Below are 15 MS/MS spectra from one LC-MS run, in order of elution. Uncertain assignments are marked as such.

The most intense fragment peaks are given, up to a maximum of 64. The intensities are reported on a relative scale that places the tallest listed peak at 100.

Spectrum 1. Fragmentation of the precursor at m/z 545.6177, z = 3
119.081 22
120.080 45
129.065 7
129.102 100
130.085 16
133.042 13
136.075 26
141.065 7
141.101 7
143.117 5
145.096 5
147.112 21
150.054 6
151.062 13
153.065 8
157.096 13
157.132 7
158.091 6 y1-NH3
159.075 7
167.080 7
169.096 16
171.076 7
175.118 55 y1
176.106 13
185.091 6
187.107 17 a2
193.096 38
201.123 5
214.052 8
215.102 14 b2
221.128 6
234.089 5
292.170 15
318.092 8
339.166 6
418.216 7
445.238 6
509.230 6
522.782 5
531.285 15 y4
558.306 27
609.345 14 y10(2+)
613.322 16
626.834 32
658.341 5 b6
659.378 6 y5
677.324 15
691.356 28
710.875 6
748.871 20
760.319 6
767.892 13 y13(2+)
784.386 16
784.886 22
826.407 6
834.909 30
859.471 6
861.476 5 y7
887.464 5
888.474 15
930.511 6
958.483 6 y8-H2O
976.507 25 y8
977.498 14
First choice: VDSDLKDTTKLNER via the M+1 peak (confidence 99%)
Organism: Phaeodactylum tricornutum

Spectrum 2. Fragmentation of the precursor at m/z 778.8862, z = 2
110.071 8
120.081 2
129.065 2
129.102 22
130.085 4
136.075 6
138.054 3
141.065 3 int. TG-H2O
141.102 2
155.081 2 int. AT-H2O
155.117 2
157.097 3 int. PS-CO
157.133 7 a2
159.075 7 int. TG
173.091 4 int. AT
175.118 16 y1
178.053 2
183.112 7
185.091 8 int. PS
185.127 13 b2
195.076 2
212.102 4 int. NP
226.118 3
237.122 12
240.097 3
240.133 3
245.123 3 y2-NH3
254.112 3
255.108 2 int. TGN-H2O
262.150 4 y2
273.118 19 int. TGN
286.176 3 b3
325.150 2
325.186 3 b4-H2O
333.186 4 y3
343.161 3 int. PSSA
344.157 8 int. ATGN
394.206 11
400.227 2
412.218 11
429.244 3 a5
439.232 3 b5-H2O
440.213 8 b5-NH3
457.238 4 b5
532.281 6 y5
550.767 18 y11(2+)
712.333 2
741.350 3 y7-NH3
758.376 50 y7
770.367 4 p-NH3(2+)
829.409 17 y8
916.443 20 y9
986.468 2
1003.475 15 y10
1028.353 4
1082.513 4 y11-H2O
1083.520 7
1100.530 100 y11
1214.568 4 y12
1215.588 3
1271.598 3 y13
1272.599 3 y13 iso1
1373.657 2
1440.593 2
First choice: LATGNPSSAPEQAASR (confidence 99%)
Organism: Phaeodactylum tricornutum
Termini: one end was not made by the enzyme

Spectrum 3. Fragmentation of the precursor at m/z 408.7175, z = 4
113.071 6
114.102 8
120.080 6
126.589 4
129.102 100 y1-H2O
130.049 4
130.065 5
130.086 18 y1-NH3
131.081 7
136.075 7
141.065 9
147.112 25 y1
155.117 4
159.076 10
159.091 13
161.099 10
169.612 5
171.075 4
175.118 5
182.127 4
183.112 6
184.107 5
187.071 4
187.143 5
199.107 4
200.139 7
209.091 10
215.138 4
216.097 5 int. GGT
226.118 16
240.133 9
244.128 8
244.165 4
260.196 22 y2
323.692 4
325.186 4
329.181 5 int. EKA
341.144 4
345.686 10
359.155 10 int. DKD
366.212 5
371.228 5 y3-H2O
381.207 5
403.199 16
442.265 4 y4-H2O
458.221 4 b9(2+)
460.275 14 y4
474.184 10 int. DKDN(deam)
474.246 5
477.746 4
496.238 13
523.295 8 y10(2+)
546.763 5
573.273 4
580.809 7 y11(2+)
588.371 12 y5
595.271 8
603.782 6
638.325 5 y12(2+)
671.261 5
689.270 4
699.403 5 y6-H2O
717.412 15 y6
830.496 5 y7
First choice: IDKDN(deam)GGTIEKAELK (confidence 98%)
Organism: Phaeodactylum tricornutum

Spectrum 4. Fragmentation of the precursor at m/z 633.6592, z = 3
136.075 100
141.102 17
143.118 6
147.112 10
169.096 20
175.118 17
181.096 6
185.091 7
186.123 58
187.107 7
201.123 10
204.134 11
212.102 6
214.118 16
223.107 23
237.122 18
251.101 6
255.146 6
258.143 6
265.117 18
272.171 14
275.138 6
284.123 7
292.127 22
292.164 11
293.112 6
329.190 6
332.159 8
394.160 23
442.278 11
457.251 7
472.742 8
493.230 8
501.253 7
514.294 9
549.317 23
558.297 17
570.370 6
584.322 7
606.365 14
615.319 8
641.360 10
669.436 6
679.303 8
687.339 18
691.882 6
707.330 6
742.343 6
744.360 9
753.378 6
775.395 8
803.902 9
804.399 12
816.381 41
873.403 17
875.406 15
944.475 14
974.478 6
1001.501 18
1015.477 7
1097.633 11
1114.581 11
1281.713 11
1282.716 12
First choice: unidentified

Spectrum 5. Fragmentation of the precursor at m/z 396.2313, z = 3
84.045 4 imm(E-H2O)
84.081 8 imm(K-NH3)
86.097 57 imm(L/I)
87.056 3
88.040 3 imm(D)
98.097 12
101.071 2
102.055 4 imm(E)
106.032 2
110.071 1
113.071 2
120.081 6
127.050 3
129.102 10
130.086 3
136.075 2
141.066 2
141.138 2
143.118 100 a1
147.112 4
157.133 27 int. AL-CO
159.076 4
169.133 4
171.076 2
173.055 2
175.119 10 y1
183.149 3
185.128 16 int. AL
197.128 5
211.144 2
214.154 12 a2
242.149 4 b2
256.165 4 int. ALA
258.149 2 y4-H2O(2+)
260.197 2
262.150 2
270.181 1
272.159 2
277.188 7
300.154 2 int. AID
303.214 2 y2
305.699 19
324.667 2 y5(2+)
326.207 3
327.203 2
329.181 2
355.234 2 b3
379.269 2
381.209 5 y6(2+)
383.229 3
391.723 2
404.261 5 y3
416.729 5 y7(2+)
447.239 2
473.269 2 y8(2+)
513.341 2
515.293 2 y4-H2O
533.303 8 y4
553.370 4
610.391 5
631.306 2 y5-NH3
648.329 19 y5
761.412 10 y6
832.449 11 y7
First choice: (cam)-LALAIDETKR (confidence 70%)

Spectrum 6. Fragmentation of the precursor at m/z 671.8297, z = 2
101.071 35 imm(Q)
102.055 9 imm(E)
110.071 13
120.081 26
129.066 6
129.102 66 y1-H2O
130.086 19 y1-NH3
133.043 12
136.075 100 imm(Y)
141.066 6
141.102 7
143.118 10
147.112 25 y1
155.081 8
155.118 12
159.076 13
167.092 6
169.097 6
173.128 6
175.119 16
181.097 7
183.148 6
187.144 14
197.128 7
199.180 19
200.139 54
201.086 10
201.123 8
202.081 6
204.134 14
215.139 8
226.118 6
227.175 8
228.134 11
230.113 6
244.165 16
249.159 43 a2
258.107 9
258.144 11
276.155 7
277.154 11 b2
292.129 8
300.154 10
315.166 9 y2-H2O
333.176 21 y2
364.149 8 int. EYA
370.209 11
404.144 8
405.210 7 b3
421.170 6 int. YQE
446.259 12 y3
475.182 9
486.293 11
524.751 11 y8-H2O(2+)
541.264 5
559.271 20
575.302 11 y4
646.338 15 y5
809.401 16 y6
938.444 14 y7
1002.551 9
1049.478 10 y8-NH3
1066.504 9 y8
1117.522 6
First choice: LYQEYAEIE(cam)K (confidence 75%)

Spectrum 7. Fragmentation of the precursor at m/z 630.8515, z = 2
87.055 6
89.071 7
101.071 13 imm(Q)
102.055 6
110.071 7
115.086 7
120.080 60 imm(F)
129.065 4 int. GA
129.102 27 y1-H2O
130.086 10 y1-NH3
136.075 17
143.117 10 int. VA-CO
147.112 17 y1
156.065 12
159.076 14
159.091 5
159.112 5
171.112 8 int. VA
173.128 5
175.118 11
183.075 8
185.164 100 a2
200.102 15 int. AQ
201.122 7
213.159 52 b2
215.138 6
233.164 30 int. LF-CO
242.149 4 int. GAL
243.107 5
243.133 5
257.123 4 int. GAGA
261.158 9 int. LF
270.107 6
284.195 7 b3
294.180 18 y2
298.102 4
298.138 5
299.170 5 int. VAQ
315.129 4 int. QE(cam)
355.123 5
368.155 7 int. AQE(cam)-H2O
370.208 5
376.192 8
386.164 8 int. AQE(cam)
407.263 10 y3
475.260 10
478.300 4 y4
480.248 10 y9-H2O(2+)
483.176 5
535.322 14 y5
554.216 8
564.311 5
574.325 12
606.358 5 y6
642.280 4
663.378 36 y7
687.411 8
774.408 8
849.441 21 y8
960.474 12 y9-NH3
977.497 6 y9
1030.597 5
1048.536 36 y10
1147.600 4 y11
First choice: IVAQE(cam)GAGALFK (confidence 90%)
Organism: Phaeodactylum tricornutum

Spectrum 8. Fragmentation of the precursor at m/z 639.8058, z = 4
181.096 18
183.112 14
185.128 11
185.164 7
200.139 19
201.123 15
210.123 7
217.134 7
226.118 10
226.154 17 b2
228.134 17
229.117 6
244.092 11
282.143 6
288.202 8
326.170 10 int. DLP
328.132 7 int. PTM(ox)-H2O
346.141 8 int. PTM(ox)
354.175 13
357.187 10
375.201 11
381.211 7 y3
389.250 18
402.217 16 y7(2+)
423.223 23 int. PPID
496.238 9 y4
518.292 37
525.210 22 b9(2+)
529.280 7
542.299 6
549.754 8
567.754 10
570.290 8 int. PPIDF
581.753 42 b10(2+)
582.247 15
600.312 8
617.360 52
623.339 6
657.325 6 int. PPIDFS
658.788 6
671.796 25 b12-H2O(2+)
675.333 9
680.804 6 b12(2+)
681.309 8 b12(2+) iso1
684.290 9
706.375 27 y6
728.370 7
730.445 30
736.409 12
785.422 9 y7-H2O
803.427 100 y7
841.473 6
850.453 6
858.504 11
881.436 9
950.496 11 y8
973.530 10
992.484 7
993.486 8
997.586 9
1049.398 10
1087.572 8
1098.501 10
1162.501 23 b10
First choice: KPHYMM(diox)GGDLPTM(ox)VFPPIDFSK (confidence 25%); KPHYM(diox)MGGDLPTM(ox)VFPPIDFSK (confidence 10%)
Positional isomers that this scan does not fully resolve.

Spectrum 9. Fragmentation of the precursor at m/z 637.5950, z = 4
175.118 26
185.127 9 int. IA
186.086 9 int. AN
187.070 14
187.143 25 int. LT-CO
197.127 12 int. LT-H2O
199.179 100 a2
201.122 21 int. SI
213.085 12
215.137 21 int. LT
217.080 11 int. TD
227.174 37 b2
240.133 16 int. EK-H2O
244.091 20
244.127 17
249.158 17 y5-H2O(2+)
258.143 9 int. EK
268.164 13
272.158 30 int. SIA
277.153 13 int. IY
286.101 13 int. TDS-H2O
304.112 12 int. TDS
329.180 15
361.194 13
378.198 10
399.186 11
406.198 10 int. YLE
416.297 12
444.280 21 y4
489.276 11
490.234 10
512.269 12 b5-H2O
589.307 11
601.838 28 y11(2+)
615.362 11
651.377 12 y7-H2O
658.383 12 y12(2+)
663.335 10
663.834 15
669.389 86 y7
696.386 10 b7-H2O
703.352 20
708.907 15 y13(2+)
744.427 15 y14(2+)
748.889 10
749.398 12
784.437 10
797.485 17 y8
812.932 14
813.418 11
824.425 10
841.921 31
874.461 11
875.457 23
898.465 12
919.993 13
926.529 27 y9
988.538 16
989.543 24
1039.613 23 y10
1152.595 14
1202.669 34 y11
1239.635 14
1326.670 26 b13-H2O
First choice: LLTDSIAANC(cam)ATIYLEKPGAPTVK via the M+1 peak (confidence 90%)
Organism: Phaeodactylum tricornutum

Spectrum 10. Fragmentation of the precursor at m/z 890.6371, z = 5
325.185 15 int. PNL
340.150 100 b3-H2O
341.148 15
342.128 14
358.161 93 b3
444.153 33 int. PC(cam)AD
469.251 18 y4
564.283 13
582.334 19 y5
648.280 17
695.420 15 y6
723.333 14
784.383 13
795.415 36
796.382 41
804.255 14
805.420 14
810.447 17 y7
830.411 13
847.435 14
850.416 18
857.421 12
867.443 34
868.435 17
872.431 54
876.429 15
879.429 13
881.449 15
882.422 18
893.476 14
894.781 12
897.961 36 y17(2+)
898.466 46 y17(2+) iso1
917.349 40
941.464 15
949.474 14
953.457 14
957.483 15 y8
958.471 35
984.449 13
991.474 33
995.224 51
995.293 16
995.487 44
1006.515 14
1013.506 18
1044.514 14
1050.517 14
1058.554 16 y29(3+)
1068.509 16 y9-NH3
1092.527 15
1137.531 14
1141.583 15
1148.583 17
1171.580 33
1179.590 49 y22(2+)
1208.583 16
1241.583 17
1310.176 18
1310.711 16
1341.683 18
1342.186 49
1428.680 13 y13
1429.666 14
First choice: ELDLPC(cam)ADEC(cam)AISKYPNLPESIHPGVLSGQAQM(ox)DLLNHAK via the M+2 peak (confidence 85%)

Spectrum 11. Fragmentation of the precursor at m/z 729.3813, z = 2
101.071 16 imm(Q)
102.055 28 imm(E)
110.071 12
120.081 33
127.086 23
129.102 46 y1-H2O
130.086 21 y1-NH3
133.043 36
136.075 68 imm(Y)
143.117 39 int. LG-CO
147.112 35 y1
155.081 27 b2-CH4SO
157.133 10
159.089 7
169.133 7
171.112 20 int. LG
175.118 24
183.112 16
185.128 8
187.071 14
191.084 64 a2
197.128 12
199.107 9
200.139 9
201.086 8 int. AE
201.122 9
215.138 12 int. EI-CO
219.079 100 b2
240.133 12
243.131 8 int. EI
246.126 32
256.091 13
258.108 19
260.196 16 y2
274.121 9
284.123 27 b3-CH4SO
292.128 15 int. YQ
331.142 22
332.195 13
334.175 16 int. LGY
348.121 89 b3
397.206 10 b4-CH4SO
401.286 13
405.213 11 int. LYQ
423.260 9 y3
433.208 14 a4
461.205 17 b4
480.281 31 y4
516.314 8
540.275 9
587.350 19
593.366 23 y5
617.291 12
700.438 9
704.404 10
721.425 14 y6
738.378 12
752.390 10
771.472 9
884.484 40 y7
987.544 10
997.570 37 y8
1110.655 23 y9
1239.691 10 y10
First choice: M(ox)AEILYQLGYIK (confidence 90%)
Organism: Phaeodactylum tricornutum

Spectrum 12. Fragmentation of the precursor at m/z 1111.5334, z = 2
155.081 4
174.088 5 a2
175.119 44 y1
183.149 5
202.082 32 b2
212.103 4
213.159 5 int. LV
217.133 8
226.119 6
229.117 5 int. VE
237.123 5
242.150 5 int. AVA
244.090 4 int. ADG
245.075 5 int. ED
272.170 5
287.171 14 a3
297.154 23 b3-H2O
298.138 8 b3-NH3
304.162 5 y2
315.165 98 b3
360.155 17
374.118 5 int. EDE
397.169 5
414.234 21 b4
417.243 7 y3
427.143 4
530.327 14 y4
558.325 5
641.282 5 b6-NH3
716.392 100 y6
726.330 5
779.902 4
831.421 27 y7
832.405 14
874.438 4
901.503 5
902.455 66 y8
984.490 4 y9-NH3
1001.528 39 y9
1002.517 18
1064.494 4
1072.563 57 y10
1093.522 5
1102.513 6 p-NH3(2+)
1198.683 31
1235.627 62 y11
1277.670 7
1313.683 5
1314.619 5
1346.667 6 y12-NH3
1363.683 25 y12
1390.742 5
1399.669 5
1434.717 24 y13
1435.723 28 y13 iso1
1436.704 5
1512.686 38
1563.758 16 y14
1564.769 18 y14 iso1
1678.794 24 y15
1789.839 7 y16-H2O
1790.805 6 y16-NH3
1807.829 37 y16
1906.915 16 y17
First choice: NSLVEDEAQYAVADGELLER via the M+1 peak (confidence 99%)
Organism: Phaeodactylum tricornutum

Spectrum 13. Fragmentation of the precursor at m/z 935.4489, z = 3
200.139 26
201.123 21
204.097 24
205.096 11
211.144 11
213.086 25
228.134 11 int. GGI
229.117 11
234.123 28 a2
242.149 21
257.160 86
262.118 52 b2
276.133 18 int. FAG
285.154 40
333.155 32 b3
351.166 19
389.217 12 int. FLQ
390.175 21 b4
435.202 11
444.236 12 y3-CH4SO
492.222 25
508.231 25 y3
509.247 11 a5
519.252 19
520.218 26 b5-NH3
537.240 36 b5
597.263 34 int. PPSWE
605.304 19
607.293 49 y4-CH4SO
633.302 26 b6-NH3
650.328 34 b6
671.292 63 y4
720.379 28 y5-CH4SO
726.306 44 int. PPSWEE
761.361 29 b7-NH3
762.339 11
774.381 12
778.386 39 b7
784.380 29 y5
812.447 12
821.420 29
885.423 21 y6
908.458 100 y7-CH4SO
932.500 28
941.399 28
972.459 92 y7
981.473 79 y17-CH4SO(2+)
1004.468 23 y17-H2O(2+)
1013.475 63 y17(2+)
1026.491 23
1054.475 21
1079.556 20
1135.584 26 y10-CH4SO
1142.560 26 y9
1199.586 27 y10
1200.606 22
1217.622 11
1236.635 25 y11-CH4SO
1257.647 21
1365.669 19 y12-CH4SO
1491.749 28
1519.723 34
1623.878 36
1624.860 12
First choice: NFAGFLQPPSWEETGGISTLYWM(ox)R via the M+1 peak (confidence 80%); NFAGFLQPPSWEETGGISTLYW(ox)MR via the M+1 peak (confidence 15%)
Positional isomers that this scan does not fully resolve.
Organism: Phaeodactylum tricornutum

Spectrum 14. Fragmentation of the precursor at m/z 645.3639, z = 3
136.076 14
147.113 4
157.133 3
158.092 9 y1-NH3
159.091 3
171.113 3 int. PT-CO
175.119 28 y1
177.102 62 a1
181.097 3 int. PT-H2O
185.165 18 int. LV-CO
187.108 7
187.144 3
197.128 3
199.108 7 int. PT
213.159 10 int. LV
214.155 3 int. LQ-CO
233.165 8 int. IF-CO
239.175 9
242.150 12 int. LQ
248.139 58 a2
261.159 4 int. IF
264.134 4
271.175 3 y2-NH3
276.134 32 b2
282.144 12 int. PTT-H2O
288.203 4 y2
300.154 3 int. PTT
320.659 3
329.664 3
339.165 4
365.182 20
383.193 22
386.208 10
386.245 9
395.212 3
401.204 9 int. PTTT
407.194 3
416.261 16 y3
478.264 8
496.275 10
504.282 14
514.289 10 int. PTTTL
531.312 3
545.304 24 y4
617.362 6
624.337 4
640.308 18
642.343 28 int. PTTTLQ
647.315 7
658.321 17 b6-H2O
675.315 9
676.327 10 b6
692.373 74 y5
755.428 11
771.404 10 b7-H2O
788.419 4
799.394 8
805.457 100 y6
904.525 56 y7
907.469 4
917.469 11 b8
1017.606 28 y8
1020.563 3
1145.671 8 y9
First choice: (cam)-FAPTTTLQLVIFEQLR (confidence 70%)

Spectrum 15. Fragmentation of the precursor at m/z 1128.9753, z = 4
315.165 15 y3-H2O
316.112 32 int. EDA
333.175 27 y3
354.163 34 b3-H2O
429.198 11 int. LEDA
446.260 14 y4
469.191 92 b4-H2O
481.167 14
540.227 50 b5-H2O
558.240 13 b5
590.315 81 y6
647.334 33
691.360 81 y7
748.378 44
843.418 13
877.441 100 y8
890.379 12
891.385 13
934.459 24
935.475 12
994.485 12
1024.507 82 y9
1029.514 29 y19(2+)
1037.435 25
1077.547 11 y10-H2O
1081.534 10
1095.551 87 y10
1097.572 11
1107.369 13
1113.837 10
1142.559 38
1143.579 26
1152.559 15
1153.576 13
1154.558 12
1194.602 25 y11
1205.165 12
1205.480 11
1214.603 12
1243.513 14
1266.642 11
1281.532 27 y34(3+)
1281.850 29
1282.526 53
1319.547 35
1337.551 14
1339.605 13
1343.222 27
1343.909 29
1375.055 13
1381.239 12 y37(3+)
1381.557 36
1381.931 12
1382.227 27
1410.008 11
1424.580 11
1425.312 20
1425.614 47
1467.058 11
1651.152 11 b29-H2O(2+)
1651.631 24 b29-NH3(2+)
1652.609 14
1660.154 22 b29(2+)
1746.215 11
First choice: ELEDALDDC(cam)DRGC(cam)DTADC(cam)NDDAVH(cam)ALDEAVAFWTGSLEGK (confidence 15%); ELEDALDDC(cam)DRGC(cam)DTADC(cam)NDDAVHALD(cam)EAVAFWTGSLEGK (confidence 5%); ELEDALDDC(cam)DRGC(cam)DTADC(cam)NDDAVHALDE(cam)AVAFWTGSLEGK (confidence 5%)
Positional isomers that this scan does not fully resolve.

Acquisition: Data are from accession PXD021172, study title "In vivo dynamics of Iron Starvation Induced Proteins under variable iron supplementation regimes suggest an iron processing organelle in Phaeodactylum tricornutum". Origin (species): Phaeodactylum tricornutum. The sample: material: cells. The sample was digested using trypsin. Measurements were performed with Q Exactive Plus as the instrument.